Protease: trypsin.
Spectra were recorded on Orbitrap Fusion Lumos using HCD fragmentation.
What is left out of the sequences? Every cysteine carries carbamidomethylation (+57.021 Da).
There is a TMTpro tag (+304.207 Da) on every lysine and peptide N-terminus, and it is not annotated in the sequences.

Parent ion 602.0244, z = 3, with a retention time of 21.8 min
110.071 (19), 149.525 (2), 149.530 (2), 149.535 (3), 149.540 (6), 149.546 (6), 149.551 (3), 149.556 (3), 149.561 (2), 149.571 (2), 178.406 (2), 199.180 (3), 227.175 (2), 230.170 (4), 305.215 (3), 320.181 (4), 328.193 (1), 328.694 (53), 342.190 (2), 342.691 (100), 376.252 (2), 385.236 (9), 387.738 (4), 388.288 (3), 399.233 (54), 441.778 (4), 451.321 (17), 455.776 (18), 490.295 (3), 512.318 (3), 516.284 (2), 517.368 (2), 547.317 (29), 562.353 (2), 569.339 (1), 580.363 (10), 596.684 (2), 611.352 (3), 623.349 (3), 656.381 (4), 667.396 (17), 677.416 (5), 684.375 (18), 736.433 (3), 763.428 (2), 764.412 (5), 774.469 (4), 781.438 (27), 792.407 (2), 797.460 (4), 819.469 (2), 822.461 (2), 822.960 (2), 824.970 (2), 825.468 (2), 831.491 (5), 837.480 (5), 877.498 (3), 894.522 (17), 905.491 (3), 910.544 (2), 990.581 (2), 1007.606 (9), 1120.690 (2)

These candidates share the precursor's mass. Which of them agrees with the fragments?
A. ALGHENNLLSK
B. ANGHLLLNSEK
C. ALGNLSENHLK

Option B: ANGHLLLNSEK.

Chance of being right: 99%
What each peak is:
451.321  y1
580.363  y2
667.396  y3
781.438  y4
894.522  y5
1007.606  y6
1120.690  y7
376.252  b1
490.295  b2
547.317  b3
684.375  b4
342.691  b4++
797.460  b5
399.233  b5++
910.544  b6
455.776  b6++
512.318  b7++
569.339  b8++
562.353  y2-H2O
763.428  y4-H2O
764.412  y4-NH3
877.498  y5-NH3
990.581  y6-NH3
656.381  a4
199.180  int(LL-CO)
227.175  int(LL)
110.071  Imm-H
305.215  tag ion